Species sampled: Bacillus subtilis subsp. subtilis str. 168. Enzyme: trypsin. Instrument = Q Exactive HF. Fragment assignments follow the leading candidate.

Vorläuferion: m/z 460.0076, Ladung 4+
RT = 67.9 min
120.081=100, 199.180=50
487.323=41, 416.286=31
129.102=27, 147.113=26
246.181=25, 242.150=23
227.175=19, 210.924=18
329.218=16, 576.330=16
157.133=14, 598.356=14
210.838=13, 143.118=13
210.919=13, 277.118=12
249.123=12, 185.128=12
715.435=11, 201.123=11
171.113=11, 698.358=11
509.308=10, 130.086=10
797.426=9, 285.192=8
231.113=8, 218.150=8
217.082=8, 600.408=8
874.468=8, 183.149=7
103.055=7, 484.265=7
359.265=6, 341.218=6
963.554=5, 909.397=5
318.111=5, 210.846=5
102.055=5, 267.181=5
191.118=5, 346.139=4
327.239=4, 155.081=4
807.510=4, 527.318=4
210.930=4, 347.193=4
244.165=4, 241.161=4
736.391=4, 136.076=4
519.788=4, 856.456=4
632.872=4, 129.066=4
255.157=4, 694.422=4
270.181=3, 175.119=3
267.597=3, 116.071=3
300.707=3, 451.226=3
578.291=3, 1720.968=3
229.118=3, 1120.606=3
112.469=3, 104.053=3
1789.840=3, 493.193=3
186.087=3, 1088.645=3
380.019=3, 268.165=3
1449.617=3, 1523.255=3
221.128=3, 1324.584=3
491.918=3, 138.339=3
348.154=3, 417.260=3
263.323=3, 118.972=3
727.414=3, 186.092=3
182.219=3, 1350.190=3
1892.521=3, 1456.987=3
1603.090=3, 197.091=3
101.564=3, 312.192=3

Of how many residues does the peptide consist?
17 amino acid residues.

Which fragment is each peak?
{"y1 +K": 147.113, "y2 +V": 246.181, "y3 +I": 359.265, "y4 +G": 416.286, "y5 +A": 487.323, "y5^2": 244.165, "y6 +I": 600.408, "y6^2": 300.707, "y7 +D": 715.435, "y9 +FT": 963.554, "b3 +KTV": 329.218, "b5 +PT": 527.318, "b6 +A": 598.356, "b8 +FE": 874.468, "y1-18": 129.102, "y1-17": 130.086, "b3-17": 312.192, "b5-18": 509.308, "b5-18^2": 255.157, "b7-18": 727.414, "b8-18": 856.456, "internal-IAG": 242.150, "internal-GIV": 270.181, "internal-AGIV": 341.218, "internal-AFE": 348.154, "internal-EFTD": 493.193, "imm E": 102.055, "imm F": 120.081}

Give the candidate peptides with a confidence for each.
KTVPTAFEFTDIAGIVK
Posterior probability: 99%

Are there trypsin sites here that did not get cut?
n = 1; after K1.

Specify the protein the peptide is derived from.
Ribosome-binding ATPase YchF (ychF, P37518), residues 62 to 78.

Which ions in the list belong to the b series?
b3, b5, b6 and b8.

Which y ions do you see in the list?
y1, y2, y3, y4, y5, y6, y7 and y9.